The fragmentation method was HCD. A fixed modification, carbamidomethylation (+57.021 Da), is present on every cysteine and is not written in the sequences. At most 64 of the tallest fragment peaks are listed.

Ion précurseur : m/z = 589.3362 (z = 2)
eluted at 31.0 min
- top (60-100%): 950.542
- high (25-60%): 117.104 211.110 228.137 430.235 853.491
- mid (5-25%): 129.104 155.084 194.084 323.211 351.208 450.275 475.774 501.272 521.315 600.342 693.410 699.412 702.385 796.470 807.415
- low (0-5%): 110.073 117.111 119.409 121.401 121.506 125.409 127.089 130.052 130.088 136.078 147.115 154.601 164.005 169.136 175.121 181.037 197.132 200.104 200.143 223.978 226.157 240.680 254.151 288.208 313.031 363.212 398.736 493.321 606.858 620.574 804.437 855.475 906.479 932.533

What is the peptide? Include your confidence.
{"VQPGPVVAPGEK": "99%"}

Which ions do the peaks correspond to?
127.09 → PG-CO internal
129.10 → y1-H2O
130.09 → y1-NH3
147.12 → y1
155.08 → PG internal
169.14 → PV-CO internal
197.13 → PV internal
200.14 → a2
211.11 → b2-NH3
228.14 → b2
254.15 → GPV internal
351.21 → PGPV internal
398.74 → y8(2+)
430.24 → y4
450.28 → PGPVV internal
475.77 → y10(2+)
501.27 → y5
521.32 → PGPVVA internal
600.34 → y6
699.41 → y7
796.47 → y8
853.49 → y9
932.53 → y10-H2O
950.54 → y10

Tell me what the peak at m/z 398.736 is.
Ion: y8(2+). m/z: 398.736. Corresponds to the last 8 residues (PVVAPGEK), charge 2+.

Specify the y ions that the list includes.
y1, y4, y5, y6, y7, y8, y9 and y10.

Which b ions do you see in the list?
b2.